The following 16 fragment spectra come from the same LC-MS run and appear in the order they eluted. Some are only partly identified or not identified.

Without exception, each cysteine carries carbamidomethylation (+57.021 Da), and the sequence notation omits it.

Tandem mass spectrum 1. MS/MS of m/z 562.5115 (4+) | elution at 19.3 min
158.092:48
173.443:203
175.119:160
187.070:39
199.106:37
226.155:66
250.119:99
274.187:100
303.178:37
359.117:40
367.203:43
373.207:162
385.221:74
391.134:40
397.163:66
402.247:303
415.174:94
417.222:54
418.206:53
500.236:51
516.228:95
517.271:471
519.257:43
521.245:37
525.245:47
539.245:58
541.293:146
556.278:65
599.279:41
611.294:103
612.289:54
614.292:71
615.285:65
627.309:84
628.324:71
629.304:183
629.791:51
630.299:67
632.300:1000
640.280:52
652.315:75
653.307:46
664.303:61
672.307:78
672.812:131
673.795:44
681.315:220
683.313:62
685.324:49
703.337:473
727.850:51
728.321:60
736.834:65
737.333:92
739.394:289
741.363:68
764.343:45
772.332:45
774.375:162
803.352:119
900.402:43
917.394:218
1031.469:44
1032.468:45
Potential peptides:
1. NYHTLM[+15.9949]NPK[+27.9949]DSQAADDQVR, 0.75
2. NYHTLM[+15.9949]NPKDS[+27.9949]QAADDQVR, 0.10
Localization is not certain.
Fragment annotation under the best match:
y5 632.30
y6 703.34
y4 517.27
y3 402.25
b5 629.30
y7 774.38
y1 175.12
b5-H2O 611.29
y2 274.19
a2 250.12
b4 516.23
b3 415.17
b12++ 737.33
y3-NH3 385.22
y5-H2O 614.29
b3-H2O 397.16
y5-NH3 615.29
b11-H2O++ 664.30
b12-H2O++ 728.32
b14+++ 539.25
b5-NH3 612.29
b10++ 629.79
y6-H2O 685.32
y1-NH3 158.09
b13-NH3++ 764.34
DDQ internal 359.12
AD internal 187.07

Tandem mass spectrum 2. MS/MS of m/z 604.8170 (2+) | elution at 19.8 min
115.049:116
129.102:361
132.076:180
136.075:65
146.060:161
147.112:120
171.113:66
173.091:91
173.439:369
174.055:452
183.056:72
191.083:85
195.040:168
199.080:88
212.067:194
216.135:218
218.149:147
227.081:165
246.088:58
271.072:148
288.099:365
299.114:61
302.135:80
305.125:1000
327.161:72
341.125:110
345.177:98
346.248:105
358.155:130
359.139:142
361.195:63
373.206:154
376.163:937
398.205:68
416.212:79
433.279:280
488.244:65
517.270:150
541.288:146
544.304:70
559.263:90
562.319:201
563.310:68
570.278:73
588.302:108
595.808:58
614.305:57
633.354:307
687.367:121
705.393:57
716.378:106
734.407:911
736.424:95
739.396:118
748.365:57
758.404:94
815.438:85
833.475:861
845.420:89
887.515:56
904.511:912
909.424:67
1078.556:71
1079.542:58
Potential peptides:
1. NW[+3.9949]AVTAESKAK, 0.90
Modified residues: oxidation to kynurenine on W2
Chemical formula: C52H85N15O18
Monoisotopic mass: 1207.6197 Da
Precursor mass error: -0.2 ppm
Explained intensity: 62%
Bond coverage: 9 of 10
Fragment annotation:
b2 305.13
b3 376.16
y9 904.51
y7 734.41
y8 833.48
b2-NH3 288.10
y1-H2O 129.10
y6 633.35
y4 433.28
SK internal 216.14
y5 562.32
y2 218.15
b3-NH3 359.14
b3-H2O 358.16
y1 147.11
y3 346.25
ESK internal 345.18
TA internal 173.09
TAE internal 302.14
AESK internal 416.21
y5-H2O 544.30
AV internal 171.11
parent-H2O++ 595.81

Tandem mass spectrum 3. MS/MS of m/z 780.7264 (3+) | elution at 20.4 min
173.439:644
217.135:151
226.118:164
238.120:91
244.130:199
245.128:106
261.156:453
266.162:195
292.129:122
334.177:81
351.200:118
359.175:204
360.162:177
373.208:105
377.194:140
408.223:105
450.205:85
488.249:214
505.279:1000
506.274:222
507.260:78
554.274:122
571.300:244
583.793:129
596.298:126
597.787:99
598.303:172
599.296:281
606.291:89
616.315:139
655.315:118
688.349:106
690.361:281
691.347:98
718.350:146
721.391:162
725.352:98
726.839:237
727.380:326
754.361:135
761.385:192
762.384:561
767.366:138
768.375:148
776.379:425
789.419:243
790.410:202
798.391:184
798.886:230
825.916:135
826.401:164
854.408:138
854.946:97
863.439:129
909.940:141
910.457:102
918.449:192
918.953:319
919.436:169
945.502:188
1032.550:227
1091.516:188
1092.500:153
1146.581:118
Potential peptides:
1. LGYQHKW[+15.9949]AGHNSGVVGQPFNK, 0.65
2. LGYQHKWAGH[+15.9949]NSGVVGQPFNK, 0.05
Localization is not certain.
Fragment annotation under the best match:
y4 505.28
y2 261.16
b14++ 776.38
b6 727.38
b17++ isotope 918.95
y6 690.36
b5 599.30
a5 571.30
y7 789.42
b13++ 726.84
y15-NH3++ 798.89
y10 1032.55
y4-NH3 488.25
y2-NH3 244.13
HK internal 266.16
b17++ 918.45
y9 945.50
y15-H2O++ 798.39
QP internal 226.12
PF-CO internal 217.14
b17-NH3++ 909.94
y5-NH3 616.32
b16++ 854.41
b14-H2O++ 767.37
b15++ 825.92
YQ internal 292.13
y11 1146.58
PF internal 245.13
y3 408.22
b10++ 597.79
b3 334.18

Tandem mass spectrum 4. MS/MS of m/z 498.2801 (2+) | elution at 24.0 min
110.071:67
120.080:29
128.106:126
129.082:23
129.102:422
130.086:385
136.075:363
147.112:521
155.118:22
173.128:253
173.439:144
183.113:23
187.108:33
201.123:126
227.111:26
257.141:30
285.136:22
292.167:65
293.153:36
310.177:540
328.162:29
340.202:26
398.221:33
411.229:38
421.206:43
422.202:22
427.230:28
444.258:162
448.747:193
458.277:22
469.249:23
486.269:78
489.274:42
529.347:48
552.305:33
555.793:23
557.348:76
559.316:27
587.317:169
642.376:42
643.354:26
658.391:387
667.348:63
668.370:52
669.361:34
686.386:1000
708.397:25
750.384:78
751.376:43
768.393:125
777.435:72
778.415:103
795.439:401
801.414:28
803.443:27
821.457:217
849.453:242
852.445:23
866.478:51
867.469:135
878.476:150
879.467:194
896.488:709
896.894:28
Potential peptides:
1. VTSRLEYK, 0.99
Modified residues: none
Chemical formula: C44H74N12O14
Monoisotopic mass: 994.5447 Da
Precursor mass error: +0.9 ppm
Explained intensity: 82%
Bond coverage: 7 of 7
Fragment annotation:
b6 686.39
y7 896.49
y2 310.18
y1 147.11
y1-H2O 129.10
y6 795.44
a6 658.39
y1-NH3 130.09
imm Y 136.08
a2 173.13
b7 849.45
a7 821.46
y7-NH3 879.47
y7++ 448.75
b4 444.26
y7-H2O 878.48
b2 201.12
y6-NH3 778.42
SRLE internal 486.27
b5 557.35
y6-H2O 777.44
y2-H2O 292.17
b6-H2O 668.37
a5 529.35
y3-H2O 421.21
parent-H2O++ 489.27
y2-NH3 293.15
b6-NH3 669.36
y6++ 398.22
y4 552.31
b4-NH3 427.23
y5 708.40
b2-H2O 183.11
TSRL internal 458.28

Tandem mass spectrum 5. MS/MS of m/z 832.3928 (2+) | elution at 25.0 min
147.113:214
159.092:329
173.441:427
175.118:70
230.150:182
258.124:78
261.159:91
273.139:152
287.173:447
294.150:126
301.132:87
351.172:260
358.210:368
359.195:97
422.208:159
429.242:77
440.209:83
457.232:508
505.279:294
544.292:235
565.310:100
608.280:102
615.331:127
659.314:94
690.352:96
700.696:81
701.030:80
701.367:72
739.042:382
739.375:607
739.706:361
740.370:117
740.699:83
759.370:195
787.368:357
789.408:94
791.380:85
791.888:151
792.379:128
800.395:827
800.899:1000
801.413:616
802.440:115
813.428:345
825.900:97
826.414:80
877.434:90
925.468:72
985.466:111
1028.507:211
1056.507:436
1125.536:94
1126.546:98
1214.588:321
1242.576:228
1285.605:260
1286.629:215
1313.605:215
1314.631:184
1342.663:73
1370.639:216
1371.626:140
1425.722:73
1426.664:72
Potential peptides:
1. NWRW[+15.9949]QPTAWAGM[+15.9949]K, 0.90
Modified residues: oxidation on W4 and oxidation on M12
Chemical formula: C76H106N22O19S
Monoisotopic mass: 1662.7725 Da
Precursor mass error: -0.9 ppm
Explained intensity: 59%
Bond coverage: 10 of 12
Fragment annotation:
parent-CH4SO++ isotope 800.90
parent-CH4SO++ 800.40
b3 457.23
y3-CH4SO 287.17
b8 1056.51
y4-CH4SO 358.21
b5 787.37
y8-CH4SO 813.43
imm W 159.09
a9 1214.59
y3 351.17
y5-CH4SO 544.29
b9 1242.58
b11 1370.64
b10 1313.61
y1 147.11
a8 1028.51
a5 759.37
y2-CH4SO 230.15
y4 422.21
a2 273.14
y6-CH4SO 615.33
y2 294.15
b7 985.47
y5 608.28
b4 659.31
y8 877.43
b2 301.13
b3-NH3 440.21
a3 429.24

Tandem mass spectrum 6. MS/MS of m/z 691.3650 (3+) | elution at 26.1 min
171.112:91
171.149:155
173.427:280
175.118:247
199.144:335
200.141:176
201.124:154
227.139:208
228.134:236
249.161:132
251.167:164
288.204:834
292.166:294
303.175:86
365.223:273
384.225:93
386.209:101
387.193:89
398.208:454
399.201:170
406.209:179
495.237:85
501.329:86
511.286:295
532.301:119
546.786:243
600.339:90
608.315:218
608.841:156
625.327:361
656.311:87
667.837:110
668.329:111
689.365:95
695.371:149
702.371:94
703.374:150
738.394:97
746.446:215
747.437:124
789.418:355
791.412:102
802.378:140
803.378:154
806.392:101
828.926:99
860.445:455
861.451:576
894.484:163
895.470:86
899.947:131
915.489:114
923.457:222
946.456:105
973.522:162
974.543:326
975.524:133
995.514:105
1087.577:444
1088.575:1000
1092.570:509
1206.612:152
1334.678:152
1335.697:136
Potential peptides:
1. [+26.0157]-LSGNLNIGANPTAQYKQEK, 0.90
Modified residues: an acetaldehyde adduct on the N-terminus
Monoisotopic mass: 2071.0698 Da
Precursor mass error: +1.6 ppm
Explained intensity: 28%
Bond coverage: 10 of 18
Fragment annotation:
y9 1092.57
b4 398.21
b6 625.33
a2 199.14
b5 511.29
y9++ 546.79
b2 227.14
GNLN internal 399.20
y10 1206.61
y12 1334.68
y5 695.37
y4 532.30
y12++ 667.84
y8 995.51
y3-H2O 386.21
y6-NH3 806.39
y15-H2O++ 828.93
PTAQYK internal 689.37
y3-NH3 387.19

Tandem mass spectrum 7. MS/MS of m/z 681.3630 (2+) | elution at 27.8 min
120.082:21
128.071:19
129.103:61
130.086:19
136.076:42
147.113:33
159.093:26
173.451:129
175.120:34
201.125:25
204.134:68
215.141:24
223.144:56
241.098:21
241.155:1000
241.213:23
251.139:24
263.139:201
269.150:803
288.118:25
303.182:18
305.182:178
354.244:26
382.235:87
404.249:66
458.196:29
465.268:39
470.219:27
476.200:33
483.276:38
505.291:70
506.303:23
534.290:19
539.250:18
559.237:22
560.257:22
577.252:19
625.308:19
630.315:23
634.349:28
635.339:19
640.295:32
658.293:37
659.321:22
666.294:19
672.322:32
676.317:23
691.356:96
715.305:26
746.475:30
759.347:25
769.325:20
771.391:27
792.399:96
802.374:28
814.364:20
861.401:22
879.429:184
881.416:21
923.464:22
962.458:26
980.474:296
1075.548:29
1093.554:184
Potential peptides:
1. [+26.0157]-ELLTSTGETVTGK, 0.85
Modified residues: an acetaldehyde adduct on the N-terminus
Monoisotopic mass: 1360.7086 Da
Precursor mass error: +2.1 ppm
Explained intensity: 73%
Bond coverage: 11 of 12
Fragment annotation:
a2 241.16
b2 269.15
y10 980.47
y9 879.43
y11 1093.55
y3 305.18
y7 691.36
y8 792.40
b3 382.24
y5 505.29
y2 204.13
y4 404.25
y1-H2O 129.10
b4-H2O 465.27
b4 483.28
y1 147.11
y11-H2O 1075.55
y6 634.35
y10-H2O 962.46
a3 354.24
TGE internal 288.12
b2-H2O 251.14
a1 128.07
y1-NH3 130.09

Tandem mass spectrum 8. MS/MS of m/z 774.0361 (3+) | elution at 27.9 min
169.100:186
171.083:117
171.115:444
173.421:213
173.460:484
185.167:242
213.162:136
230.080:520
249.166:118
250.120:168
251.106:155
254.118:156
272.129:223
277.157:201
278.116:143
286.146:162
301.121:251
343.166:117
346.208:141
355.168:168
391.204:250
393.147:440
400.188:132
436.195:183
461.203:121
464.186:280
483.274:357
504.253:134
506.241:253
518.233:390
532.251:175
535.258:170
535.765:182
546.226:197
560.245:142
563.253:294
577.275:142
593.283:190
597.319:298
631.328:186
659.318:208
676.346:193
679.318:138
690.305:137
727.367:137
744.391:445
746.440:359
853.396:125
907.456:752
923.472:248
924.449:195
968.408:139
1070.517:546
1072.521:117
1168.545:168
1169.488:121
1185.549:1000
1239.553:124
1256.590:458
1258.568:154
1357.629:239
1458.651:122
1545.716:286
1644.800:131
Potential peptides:
1. VADNYLVSTTAN[+0.9840]YYFNHQAK, 0.99
Modified residues: deamidation on N12
Chemical formula: C105H150N26O34
Monoisotopic mass: 2319.0808 Da
Precursor mass error: +2.5 ppm
Explained intensity: 53%
Bond coverage: 15 of 19
Fragment annotation:
y9 1185.55
y7 907.46
y8 1070.52
y10 1256.59
y6 744.39
b2 171.12
DNY internal 393.15
y4 483.27
y5 597.32
b5 563.25
y13 1545.72
ADNY internal 464.19
NYL internal 391.20
y11 1357.63
b6-NH3 659.32
b5-NH3 546.23
b6 676.35
y9++ 593.28
y8++ 535.77
a5 535.26
b3 286.15
y3 346.21
y11++ 679.32
y6-NH3 727.37
b4 400.19
y14 1644.80
y10-NH3 1239.55

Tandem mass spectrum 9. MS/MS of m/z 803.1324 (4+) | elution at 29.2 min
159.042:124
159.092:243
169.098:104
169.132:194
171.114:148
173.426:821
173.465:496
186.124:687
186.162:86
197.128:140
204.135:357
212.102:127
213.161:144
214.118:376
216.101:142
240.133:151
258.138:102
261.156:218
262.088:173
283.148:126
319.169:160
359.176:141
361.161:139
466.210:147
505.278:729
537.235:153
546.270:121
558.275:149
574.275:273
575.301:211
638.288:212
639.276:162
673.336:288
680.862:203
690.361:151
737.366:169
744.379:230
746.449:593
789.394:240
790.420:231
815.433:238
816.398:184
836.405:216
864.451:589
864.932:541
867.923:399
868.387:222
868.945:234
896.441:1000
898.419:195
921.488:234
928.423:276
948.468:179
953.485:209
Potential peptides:
1. NVTCVVAACENSIGPNAYRPGDILTAM[+15.9949]N[+0.9840]GK, 0.90
Modified residues: oxidation on M27 and deamidation on N28
Chemical formula: C133H217N39O47S3
Monoisotopic mass: 3208.4951 Da
Precursor mass error: +1.7 ppm
Explained intensity: 35%
Bond coverage: 10 of 29
Fragment annotation:
y17++ 896.44
a2 186.12
y8 864.45
y16++ 867.92
b2 214.12
y2 204.14
b6 673.34
b5 574.28
b7 744.38
y6 638.29
y5 537.24
y11-H2O++ 558.28
CVV internal 359.18
a5 546.27

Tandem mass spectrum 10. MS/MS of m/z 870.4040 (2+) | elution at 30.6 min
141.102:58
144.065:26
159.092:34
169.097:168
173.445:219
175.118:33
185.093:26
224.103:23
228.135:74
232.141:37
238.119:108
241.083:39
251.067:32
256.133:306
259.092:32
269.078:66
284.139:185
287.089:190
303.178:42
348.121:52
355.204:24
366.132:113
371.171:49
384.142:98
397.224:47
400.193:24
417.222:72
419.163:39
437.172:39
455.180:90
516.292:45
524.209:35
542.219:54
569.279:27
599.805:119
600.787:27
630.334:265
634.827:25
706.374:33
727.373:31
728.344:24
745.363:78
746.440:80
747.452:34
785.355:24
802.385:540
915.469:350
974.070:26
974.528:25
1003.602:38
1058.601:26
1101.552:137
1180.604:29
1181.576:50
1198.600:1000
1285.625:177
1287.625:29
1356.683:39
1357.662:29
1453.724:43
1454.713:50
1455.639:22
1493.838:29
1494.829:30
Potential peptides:
1. [+42.0106]-EDPASPWLGDNVNAGR, 0.75
Fragment annotation:
y11 1198.60
y8 802.39
y9 915.47
PAS internal 256.13
y6 630.33
b2 287.09
PW internal 284.14
y12 1285.63
PA internal 169.10
y10 1101.55
y11++ 599.81
b3-H2O 366.13
PAS-H2O internal 238.12
b3 384.14
b4 455.18
y7 745.36
y4 417.22
b2-H2O 269.08
PA-CO internal 141.10
y11-NH3 1181.58
SPW internal 371.17
PWL internal 397.22
y5 516.29
y14 1453.72
y3 303.18
y13 1356.68
b4-H2O 437.17
y2 232.14
imm W 159.09
y1 175.12
a2 259.09
y14++ 727.37
y11-H2O 1180.60
PWLGD internal 569.28
SP internal 185.09
a1 144.07
y7-NH3 728.34
y8-NH3 785.36
y4-NH3 400.19

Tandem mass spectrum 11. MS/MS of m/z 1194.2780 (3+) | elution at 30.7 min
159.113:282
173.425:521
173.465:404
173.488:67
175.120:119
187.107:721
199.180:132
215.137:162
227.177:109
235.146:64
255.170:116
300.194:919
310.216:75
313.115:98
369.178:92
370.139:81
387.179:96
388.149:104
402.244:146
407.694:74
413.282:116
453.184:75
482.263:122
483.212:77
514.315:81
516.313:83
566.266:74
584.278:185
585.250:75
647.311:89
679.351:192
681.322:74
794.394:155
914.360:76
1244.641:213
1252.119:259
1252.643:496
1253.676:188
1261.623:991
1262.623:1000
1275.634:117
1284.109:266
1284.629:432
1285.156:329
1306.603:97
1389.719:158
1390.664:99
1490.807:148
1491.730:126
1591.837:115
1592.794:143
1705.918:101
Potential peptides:
1. SVIITGNNTIPTSTIM[+15.9949]SELTTKPGSVQN[+0.9840]YNNLR, 0.45
Fragment annotation:
y11 1262.62
b3 300.19
b2 187.11
y23++ 1284.63
a2 159.11
y5 679.35
IT internal 215.14
y6 794.39
y3 402.24
y14 1592.79
II-CO internal 199.18
y13 1491.73
y1 175.12
y23-H2O++ 1275.63
b4 413.28
II internal 227.18
y15 1705.92
b5 514.32

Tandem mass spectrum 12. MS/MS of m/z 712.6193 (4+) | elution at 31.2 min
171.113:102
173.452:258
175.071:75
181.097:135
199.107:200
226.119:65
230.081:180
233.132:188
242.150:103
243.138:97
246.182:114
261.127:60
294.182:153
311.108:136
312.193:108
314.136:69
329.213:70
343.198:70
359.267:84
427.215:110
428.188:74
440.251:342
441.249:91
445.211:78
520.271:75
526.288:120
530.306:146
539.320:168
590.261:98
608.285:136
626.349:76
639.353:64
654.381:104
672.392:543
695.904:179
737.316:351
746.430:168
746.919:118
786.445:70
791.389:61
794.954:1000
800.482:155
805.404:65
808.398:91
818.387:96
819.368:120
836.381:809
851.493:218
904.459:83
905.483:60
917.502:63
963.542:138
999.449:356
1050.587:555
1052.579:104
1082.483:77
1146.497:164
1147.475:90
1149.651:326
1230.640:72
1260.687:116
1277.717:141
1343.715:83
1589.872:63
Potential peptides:
1. DSNKYEVYM[+15.9949]LPTLQVSYKPTDLVK, 0.75
Fragment annotation:
y14++ 794.95
b7 836.38
y9 1050.59
y6 672.39
b8 999.45
b6 737.32
PTLQ internal 440.25
y10 1149.65
y15++ 851.49
PT internal 199.11
M[+15.9949]L-CO internal 233.13
y12++ 695.90
y13++ 746.43
PTLQV internal 539.32
b9 1146.50
y7 800.48
LPT-H2O internal 294.18
y14+++ 530.31
y11 1277.72
y8 963.54
YM[+15.9949] internal 311.11
PT-H2O internal 181.10
PTDLV internal 526.29
b7-NH3 819.37
y11-NH3 1260.69
y2 246.18
LPT internal 312.19
y6-H2O 654.38
LQ internal 242.15
PT-CO internal 171.11
b5-H2O 590.26
y3 359.27
b4 445.21
b9-CH4SO 1082.48
PTLQVS internal 626.35
a2 175.07
y14-NH3++ 786.45
TLQ internal 343.20
PTD internal 314.14
y11++ 639.35
M[+15.9949]L internal 261.13

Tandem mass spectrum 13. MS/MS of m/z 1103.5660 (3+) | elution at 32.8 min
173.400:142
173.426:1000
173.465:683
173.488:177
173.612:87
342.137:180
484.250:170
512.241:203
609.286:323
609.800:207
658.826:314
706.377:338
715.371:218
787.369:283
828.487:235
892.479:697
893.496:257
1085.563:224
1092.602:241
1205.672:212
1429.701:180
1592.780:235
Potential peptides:
1. KREEEN[+0.9840]STLEVIYPEDGIISIPSTIM[+15.9949]TVK, 0.80
Fragment annotation:
y8 892.48
b10++ 609.29
b11++ 658.83
b6 787.37
y10 1092.60
y8-CH4SO 828.49
b13 1592.78
b12++ 715.37
y11 1205.67
b12 1429.70

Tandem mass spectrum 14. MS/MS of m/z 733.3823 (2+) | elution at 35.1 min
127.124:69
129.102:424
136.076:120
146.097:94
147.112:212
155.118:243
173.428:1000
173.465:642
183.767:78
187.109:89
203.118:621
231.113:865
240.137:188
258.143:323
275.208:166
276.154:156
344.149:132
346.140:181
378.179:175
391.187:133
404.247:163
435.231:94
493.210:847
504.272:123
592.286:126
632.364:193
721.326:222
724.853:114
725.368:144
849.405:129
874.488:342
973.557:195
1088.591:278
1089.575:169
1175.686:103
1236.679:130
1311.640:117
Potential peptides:
1. [+26.0157]-FGFDVEILDEKK, 0.90
Modified residues: an acetaldehyde adduct on the N-terminus
Monoisotopic mass: 1464.7500 Da
Precursor mass error: +0.0 ppm
Explained intensity: 58%
Bond coverage: 9 of 11
Fragment annotation:
b2 231.11
b4 493.21
a2 203.12
y1-H2O 129.10
y7 874.49
EK internal 258.14
y9 1088.59
b6 721.33
y1 147.11
y8 973.56
y5 632.36
EK-H2O internal 240.14
b3 378.18
y2 275.21
y3 404.25
b5 592.29
a1 146.10

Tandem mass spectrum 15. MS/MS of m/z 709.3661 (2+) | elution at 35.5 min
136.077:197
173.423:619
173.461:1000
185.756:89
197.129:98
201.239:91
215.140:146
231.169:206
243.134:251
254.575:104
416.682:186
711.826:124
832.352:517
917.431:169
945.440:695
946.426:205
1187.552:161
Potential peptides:
1. [+42.0106]-KGDSAEMAIIELV, 0.30
Fragment annotation:
b9 945.44
b8 832.35
y2 231.17
b8++ 416.68
b11 1187.55

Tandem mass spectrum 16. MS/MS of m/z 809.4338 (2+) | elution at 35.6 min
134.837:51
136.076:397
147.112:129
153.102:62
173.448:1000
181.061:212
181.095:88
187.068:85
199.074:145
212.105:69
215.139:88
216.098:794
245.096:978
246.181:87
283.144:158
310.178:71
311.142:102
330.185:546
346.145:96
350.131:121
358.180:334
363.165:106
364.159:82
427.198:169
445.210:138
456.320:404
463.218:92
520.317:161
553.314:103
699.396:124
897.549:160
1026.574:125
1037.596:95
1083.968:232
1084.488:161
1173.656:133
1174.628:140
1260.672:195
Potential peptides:
1. [+26.0157]-M[+15.9949]ALSFEVVENPIVK, 0.85
Modified residues: an acetaldehyde adduct on the N-terminus and oxidation on M1
Monoisotopic mass: 1616.8484 Da
Precursor mass error: +2.9 ppm
Explained intensity: 46%
Bond coverage: 9 of 13
Fragment annotation:
b2 245.10
a3 330.19
y4 456.32
b3 358.18
y11 1260.67
b4-H2O 427.20
y8 897.55
b4 445.21
y10 1173.66
y1 147.11
y9 1026.57
y6 699.40
SFEV internal 463.22
b2-CH4SO 181.10
y2 246.18
NP internal 212.11

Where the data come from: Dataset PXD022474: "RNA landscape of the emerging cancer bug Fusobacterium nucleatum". The material is from Fusobacterium nucleatum subsp. nucleatum ATCC 23726. Conditions of this sample: strain: ATCC 23726. Protease used: trypsin. Tandem mass spectra were obtained on Orbitrap Fusion by means of HCD fragmentation.